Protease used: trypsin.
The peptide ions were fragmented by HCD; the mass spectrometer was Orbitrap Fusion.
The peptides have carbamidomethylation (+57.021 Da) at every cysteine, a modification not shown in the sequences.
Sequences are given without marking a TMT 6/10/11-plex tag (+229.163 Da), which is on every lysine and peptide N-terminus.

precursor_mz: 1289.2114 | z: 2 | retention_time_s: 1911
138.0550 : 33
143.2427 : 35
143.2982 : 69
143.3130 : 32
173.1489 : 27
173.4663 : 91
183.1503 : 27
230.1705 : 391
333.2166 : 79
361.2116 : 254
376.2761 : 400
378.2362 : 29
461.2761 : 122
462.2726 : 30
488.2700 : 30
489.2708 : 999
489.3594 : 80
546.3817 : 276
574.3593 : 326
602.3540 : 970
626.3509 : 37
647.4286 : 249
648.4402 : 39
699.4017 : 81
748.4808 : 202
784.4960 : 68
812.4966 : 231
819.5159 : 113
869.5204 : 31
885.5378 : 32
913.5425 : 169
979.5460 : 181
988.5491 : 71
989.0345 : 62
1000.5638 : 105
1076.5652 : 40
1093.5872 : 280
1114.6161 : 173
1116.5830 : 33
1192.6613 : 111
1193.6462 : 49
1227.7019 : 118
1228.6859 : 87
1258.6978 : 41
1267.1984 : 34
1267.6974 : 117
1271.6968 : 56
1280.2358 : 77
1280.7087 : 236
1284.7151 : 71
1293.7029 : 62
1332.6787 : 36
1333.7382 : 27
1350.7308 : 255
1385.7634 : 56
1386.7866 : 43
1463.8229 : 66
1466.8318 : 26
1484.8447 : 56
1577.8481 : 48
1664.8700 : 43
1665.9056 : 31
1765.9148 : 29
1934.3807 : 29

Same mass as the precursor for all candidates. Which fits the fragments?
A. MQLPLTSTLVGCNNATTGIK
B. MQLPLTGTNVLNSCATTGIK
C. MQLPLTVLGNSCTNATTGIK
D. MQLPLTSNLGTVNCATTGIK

(D)

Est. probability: 99%
Fragment assignments:
* 230.1705 = whole tag
* 333.2166 = a1
* 361.2116 = b1
* 376.2761 = y1
* 461.2761 = a2
* 489.2708 = b2
* 489.3594 = y2
* 546.3817 = y3
* 574.3593 = a3
* 602.3540 = b3
* 626.3509 = int(PLTSNL)
* 647.4286 = y4
* 699.4017 = b4
* 748.4808 = y5
* 784.4960 = a5
* 812.4966 = b5
* 819.5159 = y6
* 913.5425 = b6
* 979.5460 = y7
* 988.5491 = y17 2+
* 1000.5638 = b7
* 1076.5652 = y8-NH3
* 1093.5872 = y8
* 1114.6161 = b8
* 1192.6613 = y9
* 1227.7019 = b9
* 1267.6974 = b10-NH3
* 1280.7087 = precursor-NH3 2+
* 1284.7151 = b10
* 1293.7029 = y10
* 1350.7308 = y11
* 1385.7634 = b11
* 1463.8229 = y12
* 1466.8318 = b12-H2O
* 1484.8447 = b12
* 1577.8481 = y13
* 1664.8700 = y14
* 1765.9148 = y15